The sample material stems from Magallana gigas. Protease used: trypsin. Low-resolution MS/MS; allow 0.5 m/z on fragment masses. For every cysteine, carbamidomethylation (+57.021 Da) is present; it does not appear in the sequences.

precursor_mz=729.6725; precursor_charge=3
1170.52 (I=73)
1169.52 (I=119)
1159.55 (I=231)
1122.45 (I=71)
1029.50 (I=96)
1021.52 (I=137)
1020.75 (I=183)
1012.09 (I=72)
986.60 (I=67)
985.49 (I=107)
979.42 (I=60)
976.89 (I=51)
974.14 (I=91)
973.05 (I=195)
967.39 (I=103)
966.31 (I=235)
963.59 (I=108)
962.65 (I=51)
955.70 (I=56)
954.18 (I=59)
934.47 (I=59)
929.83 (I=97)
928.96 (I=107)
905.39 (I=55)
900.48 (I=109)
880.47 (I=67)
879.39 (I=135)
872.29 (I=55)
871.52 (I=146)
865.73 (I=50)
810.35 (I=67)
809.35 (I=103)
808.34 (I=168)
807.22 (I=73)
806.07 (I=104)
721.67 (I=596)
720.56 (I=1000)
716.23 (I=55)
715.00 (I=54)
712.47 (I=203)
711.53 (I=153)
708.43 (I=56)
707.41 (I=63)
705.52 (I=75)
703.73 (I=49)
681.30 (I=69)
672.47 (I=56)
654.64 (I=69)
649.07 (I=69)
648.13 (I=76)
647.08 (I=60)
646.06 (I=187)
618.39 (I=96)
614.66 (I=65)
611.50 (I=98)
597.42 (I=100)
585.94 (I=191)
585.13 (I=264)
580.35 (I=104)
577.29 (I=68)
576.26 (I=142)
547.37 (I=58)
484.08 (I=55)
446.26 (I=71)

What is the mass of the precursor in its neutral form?
Neutral mass = 3 × (m/z − 1.00728) = 2185.996 Da.

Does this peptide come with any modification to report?
The answer is no.

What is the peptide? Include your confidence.
MMNAKPGTYAGVSACAMDIAK 0.99

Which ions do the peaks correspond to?
ion	m/z
y14-H2O^2	720.56
y9	966.31
y7	808.34
b17^2	871.52
b5	576.26
y8	879.39
b18^2	928.96
b19^2	985.49
b16^2	806.07
y7 M+1	809.35
y9 M+1	967.39
y12^2	597.42
b12^2	611.50
y4	446.26
y8 M+1	880.47